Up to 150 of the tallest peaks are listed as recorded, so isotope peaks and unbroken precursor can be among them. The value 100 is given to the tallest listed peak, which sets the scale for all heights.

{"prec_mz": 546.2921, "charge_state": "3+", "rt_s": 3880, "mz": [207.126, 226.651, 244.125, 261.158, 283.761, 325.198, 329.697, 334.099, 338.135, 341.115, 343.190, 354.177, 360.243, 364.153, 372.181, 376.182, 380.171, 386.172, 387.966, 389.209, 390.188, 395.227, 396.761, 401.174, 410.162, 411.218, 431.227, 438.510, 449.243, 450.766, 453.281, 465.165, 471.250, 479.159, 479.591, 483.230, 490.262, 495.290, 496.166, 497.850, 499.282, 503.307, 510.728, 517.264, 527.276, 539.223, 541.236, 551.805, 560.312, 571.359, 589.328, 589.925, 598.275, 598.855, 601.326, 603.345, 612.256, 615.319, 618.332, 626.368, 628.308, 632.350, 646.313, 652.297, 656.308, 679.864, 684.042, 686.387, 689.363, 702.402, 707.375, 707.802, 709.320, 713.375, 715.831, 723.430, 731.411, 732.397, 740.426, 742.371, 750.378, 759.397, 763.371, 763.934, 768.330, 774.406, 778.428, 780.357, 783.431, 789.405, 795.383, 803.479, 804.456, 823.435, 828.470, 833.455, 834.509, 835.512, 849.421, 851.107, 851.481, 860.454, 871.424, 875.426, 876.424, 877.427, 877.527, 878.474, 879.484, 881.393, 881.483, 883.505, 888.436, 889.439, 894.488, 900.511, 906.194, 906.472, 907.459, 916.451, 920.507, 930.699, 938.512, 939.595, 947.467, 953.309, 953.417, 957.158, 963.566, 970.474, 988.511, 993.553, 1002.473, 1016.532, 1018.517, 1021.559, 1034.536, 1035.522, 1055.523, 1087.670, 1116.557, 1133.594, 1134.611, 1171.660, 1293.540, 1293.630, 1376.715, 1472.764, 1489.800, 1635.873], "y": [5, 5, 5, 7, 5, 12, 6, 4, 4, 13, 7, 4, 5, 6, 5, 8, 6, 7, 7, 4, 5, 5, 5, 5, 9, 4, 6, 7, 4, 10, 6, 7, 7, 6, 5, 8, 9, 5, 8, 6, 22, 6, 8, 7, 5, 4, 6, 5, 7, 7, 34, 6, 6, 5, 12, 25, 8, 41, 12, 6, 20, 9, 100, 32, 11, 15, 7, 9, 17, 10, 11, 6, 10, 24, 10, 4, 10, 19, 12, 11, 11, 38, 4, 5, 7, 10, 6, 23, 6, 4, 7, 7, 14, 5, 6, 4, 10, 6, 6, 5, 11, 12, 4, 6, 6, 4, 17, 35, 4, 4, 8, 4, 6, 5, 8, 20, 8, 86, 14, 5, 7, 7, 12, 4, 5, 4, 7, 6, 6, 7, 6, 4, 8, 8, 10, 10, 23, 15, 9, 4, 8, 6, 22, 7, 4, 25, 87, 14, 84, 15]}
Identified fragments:
389.21  y3
517.26  y4
646.31  y5
759.40  y6
906.47  y7
1034.54  y8
1133.59  y9
1489.80  y12
261.16  b2
376.18  b3
603.35  b5
731.41  b6
878.47  b7
1376.72  b11
244.13  y2-NH3
372.18  y3-NH3
628.31  y5-H2O
742.37  y6-NH3
1016.53  y8-H2O
1116.56  y9-NH3
860.45  b7-H2O
431.23  b7-NH3^2
551.81  b9-H2O^2
679.86  b11-H2O^2
1472.76  b12-H2O
879.48  b7 M+1
Top candidate: FIDKVQFLEQQNK 99%
Calculated mass: 1635.8621 Da
Precursor mass error: -4.6 ppm
Cleavages seen: 11 of 12
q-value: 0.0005
Source protein: Keratin, type II cytoskeletal 4 (KRT4, P19013)
Protein positions: 151-163
Neutral mass: 1635.854 Da
Cleavage: one end was not made by the enzyme

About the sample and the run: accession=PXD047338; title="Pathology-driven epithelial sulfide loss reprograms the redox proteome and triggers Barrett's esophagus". The origin of the sample is Homo sapiens. Digested with trypsin. Recorded on timsTOF Pro 2.